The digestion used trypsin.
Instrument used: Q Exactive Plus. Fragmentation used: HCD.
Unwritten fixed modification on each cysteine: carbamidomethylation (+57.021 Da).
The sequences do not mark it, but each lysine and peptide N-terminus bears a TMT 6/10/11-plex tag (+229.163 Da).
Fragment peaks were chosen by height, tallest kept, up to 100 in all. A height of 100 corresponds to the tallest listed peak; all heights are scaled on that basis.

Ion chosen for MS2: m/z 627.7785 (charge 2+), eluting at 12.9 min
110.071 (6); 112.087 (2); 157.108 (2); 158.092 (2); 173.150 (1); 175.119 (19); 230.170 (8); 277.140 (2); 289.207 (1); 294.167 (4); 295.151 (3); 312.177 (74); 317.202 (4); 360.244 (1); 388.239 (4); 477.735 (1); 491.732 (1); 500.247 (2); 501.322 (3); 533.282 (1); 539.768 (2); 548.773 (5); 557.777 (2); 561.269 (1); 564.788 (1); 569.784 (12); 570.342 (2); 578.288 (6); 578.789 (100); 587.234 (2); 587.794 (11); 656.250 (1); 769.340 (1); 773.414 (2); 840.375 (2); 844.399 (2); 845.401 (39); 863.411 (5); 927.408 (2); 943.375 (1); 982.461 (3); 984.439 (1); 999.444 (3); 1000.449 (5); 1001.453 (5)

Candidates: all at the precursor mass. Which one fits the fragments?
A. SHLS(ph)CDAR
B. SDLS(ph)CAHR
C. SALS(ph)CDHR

Choice C, SALS(ph)CDHR.

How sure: confident
Marked peaks: {"578.789": "p-H3PO4++", "312.177": "y2", "845.401": "b6-H3PO4", "175.119": "y1", "230.170": "whole tag", "110.071": "Imm-H", "388.239": "b2", "317.202": "b1", "294.167": "y2-H2O", "982.461": "b7-H3PO4", "501.322": "b3", "295.151": "y2-NH3", "112.087": "Imm-R-NH3", "157.108": "y1-H2O", "570.342": "b4-H3PO4", "587.234": "y4", "840.375": "y7-H3PO4", "158.092": "y1-NH3", "943.375": "b6", "491.732": "b7-H3PO4++", "360.244": "a2", "769.340": "y6-H3PO4", "656.250": "y5-H3PO4", "289.207": "a1"}